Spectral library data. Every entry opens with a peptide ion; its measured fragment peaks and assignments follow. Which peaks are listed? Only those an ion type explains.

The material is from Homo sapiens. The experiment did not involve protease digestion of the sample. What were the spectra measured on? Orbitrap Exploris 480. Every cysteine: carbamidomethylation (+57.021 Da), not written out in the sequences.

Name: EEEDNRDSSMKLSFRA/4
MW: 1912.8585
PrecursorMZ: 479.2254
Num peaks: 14
102.055 72 a1
104.053 26 Imm-M
120.081 16 Imm-F
231.099 14 a2
241.083 61 b2-H2O
361.224 14 y6++
470.257 23 y8++
471.243 58 y12+++
509.585 85 y13+++
513.774 33 y9++
552.599 100 y14+++
593.342 100 y5
595.612 17 y15+++
721.436 26 y6
Certainty: 99%